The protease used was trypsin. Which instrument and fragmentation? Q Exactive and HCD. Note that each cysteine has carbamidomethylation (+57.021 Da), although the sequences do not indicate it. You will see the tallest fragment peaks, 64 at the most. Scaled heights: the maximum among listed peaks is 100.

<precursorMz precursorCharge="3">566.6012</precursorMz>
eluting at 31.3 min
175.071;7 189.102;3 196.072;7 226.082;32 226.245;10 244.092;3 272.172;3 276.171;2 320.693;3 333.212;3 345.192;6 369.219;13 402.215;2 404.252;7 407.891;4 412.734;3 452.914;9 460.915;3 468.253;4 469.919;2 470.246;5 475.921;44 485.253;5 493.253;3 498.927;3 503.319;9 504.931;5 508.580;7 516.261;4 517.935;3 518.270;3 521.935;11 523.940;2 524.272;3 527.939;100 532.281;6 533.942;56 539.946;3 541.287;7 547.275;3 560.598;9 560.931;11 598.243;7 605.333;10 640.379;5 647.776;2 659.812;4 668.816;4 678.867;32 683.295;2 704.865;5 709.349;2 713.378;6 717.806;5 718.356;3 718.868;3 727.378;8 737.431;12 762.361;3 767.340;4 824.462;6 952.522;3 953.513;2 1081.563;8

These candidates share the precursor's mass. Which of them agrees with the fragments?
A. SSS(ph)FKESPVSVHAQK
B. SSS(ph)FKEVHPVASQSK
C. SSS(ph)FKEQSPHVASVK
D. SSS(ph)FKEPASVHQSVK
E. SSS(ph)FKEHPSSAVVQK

SSS(ph)FKEQSPHVASVK, choice C. Matches among the b and y ions: 7 for A, 7 for B, 19 for C, 9 for D and 7 for E.

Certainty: high, 98%
Matched peaks:
533.942	p-H3PO4+++
678.867	y12++
369.219	y7++
737.431	y7+
560.931	p-NH3+++
605.333	y11++
503.319	y5+
452.914	y12+++
560.598	p-H2O+++
1081.563	y10+
508.580	y13+++
541.287	y10++
175.071	b2+
404.252	y4+
598.243	b10++
713.378	y13-H3PO4++
532.281	y10-H2O++
824.462	y8+
717.806	b13-H2O++
640.379	y6+
767.340	b14-H2O++
468.253	y9-NH3++
244.092	b3-H3PO4+
952.522	y9+
333.212	y3+
320.693	y6++
412.734	y8++
762.361	y13++
276.171	internal FK
683.295	b12++
647.776	b11++